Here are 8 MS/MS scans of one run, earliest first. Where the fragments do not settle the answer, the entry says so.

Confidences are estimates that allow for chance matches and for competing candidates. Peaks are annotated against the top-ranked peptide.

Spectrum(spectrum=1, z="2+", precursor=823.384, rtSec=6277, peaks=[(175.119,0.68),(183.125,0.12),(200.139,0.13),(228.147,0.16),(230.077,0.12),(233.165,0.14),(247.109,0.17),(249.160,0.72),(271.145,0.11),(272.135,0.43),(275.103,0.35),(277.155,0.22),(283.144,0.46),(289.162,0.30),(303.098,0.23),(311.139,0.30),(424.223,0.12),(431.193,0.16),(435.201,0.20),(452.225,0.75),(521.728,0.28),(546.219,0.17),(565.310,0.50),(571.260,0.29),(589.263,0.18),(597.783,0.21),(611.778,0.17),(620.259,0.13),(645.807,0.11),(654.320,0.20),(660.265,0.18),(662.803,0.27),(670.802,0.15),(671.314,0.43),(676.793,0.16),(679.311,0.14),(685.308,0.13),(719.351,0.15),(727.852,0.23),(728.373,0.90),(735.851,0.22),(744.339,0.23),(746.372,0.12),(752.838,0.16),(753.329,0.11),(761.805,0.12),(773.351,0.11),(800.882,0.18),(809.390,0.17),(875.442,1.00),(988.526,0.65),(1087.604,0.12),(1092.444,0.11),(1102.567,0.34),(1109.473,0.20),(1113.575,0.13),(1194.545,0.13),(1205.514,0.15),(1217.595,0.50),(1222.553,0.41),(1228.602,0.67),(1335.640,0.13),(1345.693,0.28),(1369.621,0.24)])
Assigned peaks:
875.442: y6
728.373: y5
452.225: y3
249.160: int YI-CO
175.119: y1
988.526: y7
565.310: y4
1217.595: y9
283.144: int FY-CO
272.135: y2-NH3
1102.567: y8
311.139: int FY
289.162: y2
1345.693: y10
277.155: int YI
435.201: y3-NH3
589.263: b9-NH3^2
679.311: b10^2
1194.545: b9
424.223: int LFY
230.077: int DN
ID: YDKDNLFYIYNR with a sodium ion in place of a proton (+21.982 Da); the site is not settled
Confidence in the match: 90%

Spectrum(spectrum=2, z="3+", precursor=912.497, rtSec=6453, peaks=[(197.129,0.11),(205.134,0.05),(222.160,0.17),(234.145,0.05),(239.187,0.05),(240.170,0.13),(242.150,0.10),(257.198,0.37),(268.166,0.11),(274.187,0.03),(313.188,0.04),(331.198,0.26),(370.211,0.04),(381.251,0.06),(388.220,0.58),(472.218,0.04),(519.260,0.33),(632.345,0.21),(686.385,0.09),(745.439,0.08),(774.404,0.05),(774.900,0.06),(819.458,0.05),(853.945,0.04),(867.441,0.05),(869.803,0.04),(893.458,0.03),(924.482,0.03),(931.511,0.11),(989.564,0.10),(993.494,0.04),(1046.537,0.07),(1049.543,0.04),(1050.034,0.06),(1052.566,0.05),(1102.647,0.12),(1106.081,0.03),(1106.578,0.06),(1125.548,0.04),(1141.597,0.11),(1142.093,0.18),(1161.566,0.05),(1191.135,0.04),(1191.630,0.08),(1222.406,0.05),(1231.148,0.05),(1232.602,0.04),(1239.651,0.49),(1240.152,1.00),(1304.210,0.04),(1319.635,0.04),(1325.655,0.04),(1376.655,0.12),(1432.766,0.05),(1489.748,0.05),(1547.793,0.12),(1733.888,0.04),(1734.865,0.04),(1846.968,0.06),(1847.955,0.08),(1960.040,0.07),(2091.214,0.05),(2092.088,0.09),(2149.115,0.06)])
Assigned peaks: no ion series assigned
ID: none found

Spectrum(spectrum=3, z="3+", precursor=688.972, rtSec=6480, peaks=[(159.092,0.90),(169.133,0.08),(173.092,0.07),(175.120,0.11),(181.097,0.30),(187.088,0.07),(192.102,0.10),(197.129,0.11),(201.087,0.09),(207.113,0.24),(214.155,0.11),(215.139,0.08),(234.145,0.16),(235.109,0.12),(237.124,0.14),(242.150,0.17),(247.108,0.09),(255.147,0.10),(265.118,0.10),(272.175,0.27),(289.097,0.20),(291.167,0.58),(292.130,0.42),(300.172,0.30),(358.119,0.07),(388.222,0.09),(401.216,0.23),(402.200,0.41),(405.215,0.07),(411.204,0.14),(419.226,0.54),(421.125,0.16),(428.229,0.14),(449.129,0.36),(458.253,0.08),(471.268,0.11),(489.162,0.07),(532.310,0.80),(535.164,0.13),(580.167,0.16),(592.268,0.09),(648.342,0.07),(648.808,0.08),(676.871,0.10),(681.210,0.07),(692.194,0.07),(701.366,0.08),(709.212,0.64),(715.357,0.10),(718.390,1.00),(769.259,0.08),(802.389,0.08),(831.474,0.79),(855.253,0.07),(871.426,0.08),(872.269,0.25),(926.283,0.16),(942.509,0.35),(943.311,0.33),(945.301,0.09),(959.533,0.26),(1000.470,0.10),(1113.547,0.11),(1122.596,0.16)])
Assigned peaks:
718.390: y6
159.092: imm W
532.310: y5
831.474: y7
709.212: b5
291.167: y3
419.226: y4
292.130: int YQ
402.200: y4-NH3
449.129: b3
942.509: y8-NH3
943.311: b7
300.172: int LW
272.175: int LW-CO
959.533: y8
872.269: b6
207.113: int YA-CO
401.216: y4-H2O
289.097: b2
242.150: int QL
234.145: y2
421.125: int C[Carbamidomethyl]ME
580.167: b4
1122.596: y9
926.283: b7-NH3
428.229: int QLW
535.164: int NC[Carbamidomethyl]ME
235.109: int YA
471.268: y8-H2O^2
214.155: int QL-CO
701.366: y6-NH3
405.215: int YQL
855.253: b6-NH3
ID: [Carbamyl]-MNC[Carbamidomethyl]MEYAYQLWLQGSK
Confidence in the match: 85%
Molecular formula: C90H133N23O27S3
Calculated mass: 2063.8903 Da
Bond coverage: 13 of 15
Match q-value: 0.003

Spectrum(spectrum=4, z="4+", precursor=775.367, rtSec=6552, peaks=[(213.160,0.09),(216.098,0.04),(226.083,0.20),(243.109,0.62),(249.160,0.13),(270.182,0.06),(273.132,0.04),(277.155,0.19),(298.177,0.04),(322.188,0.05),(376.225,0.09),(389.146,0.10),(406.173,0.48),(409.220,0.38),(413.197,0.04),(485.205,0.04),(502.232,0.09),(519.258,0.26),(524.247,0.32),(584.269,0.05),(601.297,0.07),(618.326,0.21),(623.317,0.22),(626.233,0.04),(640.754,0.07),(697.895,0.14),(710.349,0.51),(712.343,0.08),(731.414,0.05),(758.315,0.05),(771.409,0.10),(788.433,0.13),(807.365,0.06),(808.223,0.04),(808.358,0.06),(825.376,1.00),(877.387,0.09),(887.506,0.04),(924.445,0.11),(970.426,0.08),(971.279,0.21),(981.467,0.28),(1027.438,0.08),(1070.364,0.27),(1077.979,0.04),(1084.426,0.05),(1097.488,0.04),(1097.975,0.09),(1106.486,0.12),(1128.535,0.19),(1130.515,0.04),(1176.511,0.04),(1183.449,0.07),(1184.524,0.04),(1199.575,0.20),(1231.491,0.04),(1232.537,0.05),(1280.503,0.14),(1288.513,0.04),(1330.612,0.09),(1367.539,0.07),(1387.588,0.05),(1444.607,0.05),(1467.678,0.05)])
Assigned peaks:
825.376: y7
243.109: b2
710.349: y6
406.173: b3
409.220: y3
524.247: y4
981.467: y9
519.258: b4
623.317: y5
618.326: b5
226.083: b2-NH3
1199.575: y11
277.155: int YL
1128.535: y10
788.433: b7
249.160: int YL-CO
1106.486: y20^2
924.445: y8
771.409: b7-NH3
389.146: b3-NH3
1330.612: y12
213.160: int LV
502.232: b4-NH3
376.225: int YLV
877.387: y16^2
1097.975: y20-NH3^2
970.426: y17^2
1027.438: y18^2
601.297: b5-NH3
270.182: int VLG
807.365: y7-H2O
1467.678: y13
731.414: b6
322.188: y2
1184.524: y22^2
1077.979: y19^2
216.098: int TN
887.506: b8
ID: NQYLVLGVGTNWNGDHMAFGVN[Deamidated]SVDSFR
Confidence in the match: 99%
Molecular formula: C137H200N38O43S
Calculated mass: 3097.4352 Da
Bond coverage: 23 of 27
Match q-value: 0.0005

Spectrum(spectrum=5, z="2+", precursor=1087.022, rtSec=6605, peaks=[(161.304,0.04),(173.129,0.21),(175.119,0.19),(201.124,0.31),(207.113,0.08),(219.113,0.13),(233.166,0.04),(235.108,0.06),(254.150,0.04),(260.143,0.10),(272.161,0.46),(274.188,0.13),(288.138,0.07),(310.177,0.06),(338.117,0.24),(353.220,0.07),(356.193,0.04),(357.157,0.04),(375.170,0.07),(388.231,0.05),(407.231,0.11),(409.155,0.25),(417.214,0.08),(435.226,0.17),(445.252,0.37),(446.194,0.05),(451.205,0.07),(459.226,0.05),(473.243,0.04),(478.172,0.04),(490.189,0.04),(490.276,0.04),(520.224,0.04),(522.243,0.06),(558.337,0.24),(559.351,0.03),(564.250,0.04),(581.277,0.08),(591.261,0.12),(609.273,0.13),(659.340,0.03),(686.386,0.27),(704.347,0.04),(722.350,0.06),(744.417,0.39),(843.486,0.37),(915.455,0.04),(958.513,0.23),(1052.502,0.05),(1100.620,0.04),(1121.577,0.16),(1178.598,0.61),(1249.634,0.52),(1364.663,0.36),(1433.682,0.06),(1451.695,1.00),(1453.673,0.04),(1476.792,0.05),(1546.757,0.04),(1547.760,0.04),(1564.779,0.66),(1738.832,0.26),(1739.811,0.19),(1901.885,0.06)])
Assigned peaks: no ion series assigned
ID: no reliable match

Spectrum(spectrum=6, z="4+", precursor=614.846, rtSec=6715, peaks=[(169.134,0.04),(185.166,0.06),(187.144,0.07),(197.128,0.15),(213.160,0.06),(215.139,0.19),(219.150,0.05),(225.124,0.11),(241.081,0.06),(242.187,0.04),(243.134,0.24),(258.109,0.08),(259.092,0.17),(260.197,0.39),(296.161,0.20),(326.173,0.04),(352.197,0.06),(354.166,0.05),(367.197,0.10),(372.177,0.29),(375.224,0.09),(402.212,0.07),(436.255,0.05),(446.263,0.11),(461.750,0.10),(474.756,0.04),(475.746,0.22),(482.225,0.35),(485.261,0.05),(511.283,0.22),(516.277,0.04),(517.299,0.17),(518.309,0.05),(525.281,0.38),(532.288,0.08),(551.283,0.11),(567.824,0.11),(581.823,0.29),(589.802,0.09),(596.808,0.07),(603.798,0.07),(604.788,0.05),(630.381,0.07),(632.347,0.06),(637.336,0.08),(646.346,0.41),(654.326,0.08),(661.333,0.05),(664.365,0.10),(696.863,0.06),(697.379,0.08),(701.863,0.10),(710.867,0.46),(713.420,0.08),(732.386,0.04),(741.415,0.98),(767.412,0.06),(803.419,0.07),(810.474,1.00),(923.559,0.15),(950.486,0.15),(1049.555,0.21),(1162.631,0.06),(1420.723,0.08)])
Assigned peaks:
810.474: y8
710.867: b12^2
646.346: b11^2
260.197: y2
525.281: b9^2
581.823: b10^2
372.177: int LEE
243.134: int LE
475.746: b8^2
1049.555: b9
215.139: b2
259.092: int EE
517.299: y5
950.486: b8
923.559: y9
197.128: b2-H2O
446.263: y4
551.283: int PT[Dehydrated]LAAD
225.124: int LE-H2O
701.863: b12-H2O^2
375.224: y3
637.336: b11-H2O^2
713.420: y7
1420.723: b12
258.109: int AAD
630.381: y6
803.419: b7
187.144: a2
402.212: b7^2
352.197: b3
241.081: int EE-H2O
1162.631: b10
185.166: int VL-CO
767.412: b13^2
213.160: int VL
354.166: int LEE-H2O
485.261: int LEEI
436.255: int PT[Dehydrated]LAA
516.277: b9-H2O^2
732.386: b6
242.187: y2-H2O
ID: LTHKHDAFVLEEILPT[Dehydrated]LAADLK
Confidence in the match: 90%
Molecular formula: C114H182N28O32
Calculated mass: 2455.3475 Da
Bond coverage: 17 of 21
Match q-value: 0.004

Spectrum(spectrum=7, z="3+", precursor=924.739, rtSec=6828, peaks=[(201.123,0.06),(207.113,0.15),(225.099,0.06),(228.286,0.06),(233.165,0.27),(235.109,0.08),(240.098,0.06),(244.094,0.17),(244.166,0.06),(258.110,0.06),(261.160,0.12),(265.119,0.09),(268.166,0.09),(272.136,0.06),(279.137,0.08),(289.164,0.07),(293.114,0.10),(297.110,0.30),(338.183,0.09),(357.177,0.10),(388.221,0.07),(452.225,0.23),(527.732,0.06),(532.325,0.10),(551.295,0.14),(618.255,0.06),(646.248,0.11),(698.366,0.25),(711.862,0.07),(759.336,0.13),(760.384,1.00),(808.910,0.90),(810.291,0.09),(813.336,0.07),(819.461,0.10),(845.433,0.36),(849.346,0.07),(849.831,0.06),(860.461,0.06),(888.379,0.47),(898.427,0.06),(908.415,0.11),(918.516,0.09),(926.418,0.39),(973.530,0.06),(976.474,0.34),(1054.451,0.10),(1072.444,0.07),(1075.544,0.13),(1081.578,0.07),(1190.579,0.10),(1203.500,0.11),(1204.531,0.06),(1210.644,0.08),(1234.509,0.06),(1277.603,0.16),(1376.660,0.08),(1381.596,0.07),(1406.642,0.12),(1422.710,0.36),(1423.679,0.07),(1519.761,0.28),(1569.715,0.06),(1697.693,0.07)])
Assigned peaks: no ion series assigned
ID: not identified

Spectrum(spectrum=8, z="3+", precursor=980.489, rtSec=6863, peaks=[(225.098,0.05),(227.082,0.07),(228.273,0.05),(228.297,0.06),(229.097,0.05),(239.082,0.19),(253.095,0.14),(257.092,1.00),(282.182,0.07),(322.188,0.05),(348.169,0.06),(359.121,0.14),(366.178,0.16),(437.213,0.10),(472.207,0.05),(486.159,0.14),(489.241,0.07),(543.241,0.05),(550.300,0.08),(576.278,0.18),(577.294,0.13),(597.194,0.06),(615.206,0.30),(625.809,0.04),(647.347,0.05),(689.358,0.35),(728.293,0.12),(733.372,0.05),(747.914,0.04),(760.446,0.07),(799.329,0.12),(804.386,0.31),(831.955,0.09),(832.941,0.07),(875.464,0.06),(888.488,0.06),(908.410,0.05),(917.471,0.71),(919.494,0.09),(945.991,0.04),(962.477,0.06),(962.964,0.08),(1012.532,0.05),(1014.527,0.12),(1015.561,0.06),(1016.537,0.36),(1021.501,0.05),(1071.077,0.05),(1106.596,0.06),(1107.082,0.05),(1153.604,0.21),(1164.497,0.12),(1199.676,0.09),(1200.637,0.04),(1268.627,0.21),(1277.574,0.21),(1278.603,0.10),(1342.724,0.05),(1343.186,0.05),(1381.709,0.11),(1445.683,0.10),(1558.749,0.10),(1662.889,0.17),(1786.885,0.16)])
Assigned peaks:
917.471: y8
1016.537: y9
689.358: y6
804.386: y7
615.206: b5
1277.574: b11
1268.627: y11
1153.604: y10
576.278: y5
1662.889: y15
366.178: int LHD
1786.885: b16
253.095: int HD
486.159: b4
577.294: y10^2
799.329: b7
1164.497: b10
728.293: b6
1014.527: y18^2
1381.709: y12
437.213: int ALHD
1445.683: b13
1558.749: b14
831.955: y15^2
489.241: y4
282.182: int LPA
597.194: b5-H2O
962.477: b17^2
888.488: y16^2
1106.596: y20^2
225.098: int HD-CO
1071.077: y19^2
472.207: y4-NH3
322.188: int ALH
945.991: y17^2
625.809: y11-H2O^2
747.914: y13^2
ID: FSNDEIALHDLPAIIDHVLDISGQER + a sodium ion in place of a proton (+21.982 Da) (site open)
Confidence in the match: 90%
Protein: Egg-specific protein (693022, Q17219)
Residues: 296-321
Protein's organism: Bombyx mori

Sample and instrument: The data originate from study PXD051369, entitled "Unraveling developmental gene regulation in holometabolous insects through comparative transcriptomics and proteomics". This sample is of Bombyx mori origin. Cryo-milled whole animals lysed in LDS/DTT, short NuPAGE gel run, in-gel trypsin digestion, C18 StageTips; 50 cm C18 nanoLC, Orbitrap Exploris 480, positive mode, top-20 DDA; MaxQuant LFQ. Recorded for this sample: material: whole animal; time: egg, freshly laid (white); stage: egg. The proteins had been digested by trypsin. The spectra come from Orbitrap Exploris 480, and fragmentation was by HCD.